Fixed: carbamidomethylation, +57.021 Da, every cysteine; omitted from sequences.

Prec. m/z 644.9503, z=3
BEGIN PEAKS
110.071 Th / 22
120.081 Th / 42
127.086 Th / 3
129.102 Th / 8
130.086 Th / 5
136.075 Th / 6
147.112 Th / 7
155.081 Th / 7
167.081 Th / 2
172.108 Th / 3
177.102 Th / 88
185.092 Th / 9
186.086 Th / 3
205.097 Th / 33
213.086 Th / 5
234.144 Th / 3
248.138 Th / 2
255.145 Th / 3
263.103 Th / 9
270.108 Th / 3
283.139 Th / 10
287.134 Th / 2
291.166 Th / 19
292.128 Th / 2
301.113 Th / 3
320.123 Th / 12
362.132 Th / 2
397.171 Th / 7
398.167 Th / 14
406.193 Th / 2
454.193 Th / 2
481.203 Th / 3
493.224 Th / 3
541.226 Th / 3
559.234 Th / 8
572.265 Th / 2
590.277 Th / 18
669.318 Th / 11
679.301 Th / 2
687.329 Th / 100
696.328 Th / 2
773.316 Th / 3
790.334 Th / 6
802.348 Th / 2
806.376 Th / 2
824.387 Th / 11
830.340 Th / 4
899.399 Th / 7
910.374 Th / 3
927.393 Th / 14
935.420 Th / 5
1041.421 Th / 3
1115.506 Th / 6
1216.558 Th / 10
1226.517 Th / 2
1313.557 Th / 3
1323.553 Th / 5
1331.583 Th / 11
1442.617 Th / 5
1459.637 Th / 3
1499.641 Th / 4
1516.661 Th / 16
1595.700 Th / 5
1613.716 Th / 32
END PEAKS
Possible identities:
#1 GFDPGQDTYQHPPSDGSK (0.99)
PTMs: none; Formula: C83H117N23O31; Calculated monoisotopic mass: 1931.8286 Da; Error: +0.3 ppm; Intensity explained: 88%; Cleavages seen: 15 of 17; Precursor neutral mass: 1931.829 Da
Annotation: [(110.071, "immonium H"), (120.081, "immonium F"), (127.086, "int(PG-CO)"), (129.102, "y1-H2O+"), (130.086, "y1-NH3+"), (136.075, "immonium Y"), (147.112, "y1+"), (155.081, "int(PG)"), (167.081, "int(PS-H2O)"), (177.102, "a2+"), (185.092, "int(PS)"), (186.086, "int(GQ)"), (205.097, "b2+"), (213.086, "int(DP)"), (234.144, "y2+"), (263.103, "int(FD)"), (270.108, "int(DPG)"), (283.139, "int(PGQ)"), (291.166, "y3+"), (292.128, "a3+"), (301.113, "int(GQD)"), (320.123, "b3+"), (397.171, "int(PPSD)"), (398.167, "int(DPGQ)"), (406.193, "y4+"), (454.193, "int(PPSDG)"), (493.224, "y5+"), (541.226, "int(PPSDGS)"), (572.265, "y6-H2O+"), (590.277, "y6+"), (669.318, "y7-H2O+"), (687.329, "y7+"), (806.376, "y8-H2O+"), (824.387, "y8+"), (935.420, "y9-NH3+"), (1115.506, "y10+"), (1216.558, "y11+"), (1331.583, "y12+"), (1442.617, "y13-NH3+"), (1459.637, "y13+"), (1499.641, "y14-NH3+"), (1516.661, "y14+"), (1595.700, "y15-H2O+"), (1613.716, "y15+")]

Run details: The study covers Spodoptera frugiperda and Trichoplusia ni. Conditions of this sample: strain: Sf21; material: cells; extract: tryptic peptides, high pH reversed-phase prefractionated; method: MaxQuant Andromeda peak list, HCD FTMS. Proteolysis was carried out with trypsin. Note that fragments of known charge are reported as if singly charged.